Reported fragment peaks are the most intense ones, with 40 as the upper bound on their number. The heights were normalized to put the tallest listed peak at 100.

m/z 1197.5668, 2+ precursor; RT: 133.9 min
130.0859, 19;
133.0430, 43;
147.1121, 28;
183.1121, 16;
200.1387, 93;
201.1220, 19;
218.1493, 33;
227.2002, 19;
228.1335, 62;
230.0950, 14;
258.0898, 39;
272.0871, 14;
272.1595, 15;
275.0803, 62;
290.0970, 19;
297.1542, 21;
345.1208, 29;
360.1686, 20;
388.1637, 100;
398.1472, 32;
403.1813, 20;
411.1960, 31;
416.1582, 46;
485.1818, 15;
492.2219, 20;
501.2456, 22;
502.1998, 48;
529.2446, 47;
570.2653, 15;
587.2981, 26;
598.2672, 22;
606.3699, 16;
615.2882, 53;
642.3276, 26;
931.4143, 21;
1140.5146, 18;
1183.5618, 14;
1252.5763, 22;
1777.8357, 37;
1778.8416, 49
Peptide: LC[Carbamidomethyl]NIPC[Carbamidomethyl]SALLSSDITASVNC[Carbamidomethyl]AK (about even)
Fragment annotation: 388.16 [b3] | 200.14 [y2-18] | 1778.84 [y17-18] | 529.24 [PC[Carbamidomethyl]SAL internal] | 416.16 [PC[Carbamidomethyl]SA internal] | 133.04 [C(cam) immonium] | 218.15 [y2] | 345.12 [PC[Carbamidomethyl]S internal] | 147.11 [y1] | 642.33 [PC[Carbamidomethyl]SALL internal] | 501.25 [b4] | 1252.58 [y12] | 360.17 [a3] | 492.22 [y4] | 403.18 [LSSD internal] | 130.09 [y1-17] | 201.12 [y2-17] | 290.10 [SSD internal] | 272.16 [SAL internal] | 272.09 [SSD-18 internal]

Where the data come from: The study's record names Mycobacterium tuberculosis and Homo sapiens. The proteins underwent trypsin digestion. The mass spectrometer used was Q Exactive, with HCD as the fragmentation method.